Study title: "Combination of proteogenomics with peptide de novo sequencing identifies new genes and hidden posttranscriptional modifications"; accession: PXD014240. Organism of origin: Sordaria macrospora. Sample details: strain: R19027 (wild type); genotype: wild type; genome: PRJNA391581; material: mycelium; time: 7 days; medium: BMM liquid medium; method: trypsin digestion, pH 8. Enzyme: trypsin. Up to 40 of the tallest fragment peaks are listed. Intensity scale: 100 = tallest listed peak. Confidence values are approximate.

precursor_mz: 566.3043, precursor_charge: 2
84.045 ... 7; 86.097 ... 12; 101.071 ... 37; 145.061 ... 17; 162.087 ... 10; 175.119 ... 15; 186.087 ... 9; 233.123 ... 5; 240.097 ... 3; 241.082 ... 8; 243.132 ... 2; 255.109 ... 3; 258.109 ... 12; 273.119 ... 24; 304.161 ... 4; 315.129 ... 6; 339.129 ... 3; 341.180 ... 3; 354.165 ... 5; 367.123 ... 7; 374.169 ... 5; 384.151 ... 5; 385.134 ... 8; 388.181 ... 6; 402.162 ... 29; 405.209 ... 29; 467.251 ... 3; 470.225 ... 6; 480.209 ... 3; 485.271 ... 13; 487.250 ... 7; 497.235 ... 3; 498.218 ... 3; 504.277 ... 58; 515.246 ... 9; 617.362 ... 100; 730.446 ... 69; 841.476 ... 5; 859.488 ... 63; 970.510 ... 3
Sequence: SGQEIIVTER (prob. 99%)
Modifications: none
Chemical formula: C47H82N14O18
Monoisotopic mass: 1130.5932 Da
Matched intensity: 91%
Backbone bonds with an ion: 8 of 9
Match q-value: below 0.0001
From protein: Protein farnesyltransferase/geranylgeranyltransferase type-1 subunit alpha (SMACR_03092, A0A8S8ZDD7)
Organism: Sordaria macrospora
Observed mass: 1130.594 Da
Order taken from the database: S1-G2
Fragment matches:
84.045,immonium E-H2O
86.097,immonium L/I
101.071,immonium Q
145.061,b2
175.119,y1
186.087,internal-GQ
240.097,internal-QE-H2O
243.132,internal-EI
255.109,b3-H2O
258.109,internal-QE
273.119,b3
304.161,y2
315.129,internal-GQE
374.169,a4
384.151,b4-H2O
385.134,b4-NH3
388.181,y3-NH3
402.162,b4
405.209,y3
485.271,y8-H2O^2
487.250,y4-NH3
497.235,b5-H2O
498.218,b5-NH3
504.277,y4
515.246,b5
617.362,y5
730.446,y6
841.476,y7-H2O
859.488,y7